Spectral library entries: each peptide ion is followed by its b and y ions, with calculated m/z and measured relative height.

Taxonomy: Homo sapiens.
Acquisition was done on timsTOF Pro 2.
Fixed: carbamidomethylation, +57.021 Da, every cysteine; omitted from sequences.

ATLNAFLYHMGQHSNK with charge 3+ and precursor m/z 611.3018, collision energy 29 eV
m/z 307.16 (I=15) y5 2+
m/z 348.19 (I=20) y3
m/z 400.22 (I=37) b4
m/z 469.72 (I=22) y8 2+
m/z 471.26 (I=10) b5
m/z 485.25 (I=20) y4
m/z 551.25 (I=34) y9 2+
m/z 607.79 (I=32) y10 2+
m/z 670.33 (I=23) y6
m/z 681.32 (I=36) y11 2+
m/z 716.84 (I=29) y12 2+
m/z 773.86 (I=44) y13 2+
m/z 801.37 (I=24) y7
m/z 830.41 (I=100) y14 2+
m/z 843.40 (I=27) b15 2+
m/z 880.93 (I=31) y15 2+
m/z 938.43 (I=5) y8
m/z 1101.49 (I=11) y9

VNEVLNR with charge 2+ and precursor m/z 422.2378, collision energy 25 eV
m/z 214.12 (I=88) b2
m/z 343.16 (I=84) b3
m/z 402.25 (I=76) y3
m/z 501.31 (I=53) y4
m/z 630.36 (I=50) y5
m/z 744.40 (I=100) y6

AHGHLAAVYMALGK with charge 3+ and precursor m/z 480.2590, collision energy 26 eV
m/z 258.64 (I=85) b5 2+
m/z 266.12 (I=53) b3
m/z 294.16 (I=74) b6 2+
m/z 329.67 (I=70) b7 2+
m/z 388.26 (I=66) y4
m/z 403.18 (I=47) b4
m/z 516.27 (I=71) b5
m/z 519.30 (I=41) y5
m/z 561.78 (I=100) b11 2+
m/z 587.30 (I=34) b6
m/z 658.34 (I=54) b7
m/z 682.36 (I=59) y6
m/z 684.37 (I=34) y13 2+
m/z 757.41 (I=28) b8
m/z 781.43 (I=19) y7
m/z 852.46 (I=22) y8
m/z 920.47 (I=35) b9
m/z 923.50 (I=21) y9
m/z 1122.55 (I=57) b11

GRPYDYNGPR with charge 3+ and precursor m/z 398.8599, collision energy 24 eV
m/z 272.17 (I=59) y2
m/z 443.24 (I=33) y4
m/z 474.25 (I=52) b4
m/z 589.27 (I=100) b5
m/z 606.30 (I=45) y5
m/z 752.34 (I=34) b6

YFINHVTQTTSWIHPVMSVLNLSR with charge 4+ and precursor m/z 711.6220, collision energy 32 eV
m/z 262.15 (I=49) y2
m/z 375.24 (I=64) y3
m/z 424.22 (I=69) b3
m/z 489.28 (I=55) y4
m/z 552.78 (I=100) b9 2+
m/z 626.85 (I=61) y11 2+
m/z 675.32 (I=76) b5
m/z 701.43 (I=68) y6
m/z 776.43 (I=40) y13 2+
m/z 788.46 (I=47) y7
m/z 819.94 (I=96) y14 2+
m/z 875.44 (I=52) b7
m/z 913.45 (I=48) b15 2+
m/z 920.99 (I=62) y16 2+
m/z 1035.54 (I=47) y18 2+
m/z 1085.08 (I=30) y19 2+
m/z 1104.55 (I=24) b9
m/z 1115.62 (I=51) y10
m/z 1252.68 (I=19) y11

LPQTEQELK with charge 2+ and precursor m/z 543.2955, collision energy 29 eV
m/z 260.20 (I=97) y2
m/z 339.20 (I=67) b3
m/z 517.30 (I=73) y4
m/z 646.34 (I=45) y5
m/z 697.35 (I=39) b6
m/z 747.39 (I=100) y6
m/z 826.39 (I=28) b7
m/z 875.45 (I=64) y7
m/z 939.48 (I=60) b8
m/z 972.50 (I=12) y8

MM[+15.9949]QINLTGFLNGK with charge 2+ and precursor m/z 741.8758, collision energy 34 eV
m/z 279.08 (I=74) b2
m/z 407.14 (I=100) b3
m/z 431.26 (I=34) y4
m/z 520.23 (I=68) b4
m/z 635.35 (I=91) y6
m/z 736.40 (I=64) y7
m/z 747.35 (I=47) b6
m/z 849.48 (I=63) y8
m/z 963.53 (I=26) y9
m/z 1076.61 (I=9) y10
m/z 1204.67 (I=42) y11

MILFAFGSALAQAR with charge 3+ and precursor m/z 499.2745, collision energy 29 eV
m/z 245.13 (I=79) b2
m/z 358.22 (I=56) b3
m/z 374.21 (I=70) y3
m/z 445.25 (I=82) y4
m/z 558.34 (I=100) y5
m/z 576.32 (I=30) b5
m/z 629.37 (I=50) y6
m/z 716.40 (I=44) y7
m/z 723.39 (I=45) b6
m/z 773.43 (I=75) y8
m/z 920.49 (I=50) y9
m/z 991.53 (I=8) y10

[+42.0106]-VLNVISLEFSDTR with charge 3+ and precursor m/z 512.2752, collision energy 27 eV
m/z 313.15 (I=64) y5 2+
m/z 625.29 (I=100) y5
m/z 668.40 (I=46) b6
m/z 754.34 (I=80) y6
m/z 781.48 (I=32) b7
m/z 867.42 (I=47) y7
m/z 910.52 (I=26) b8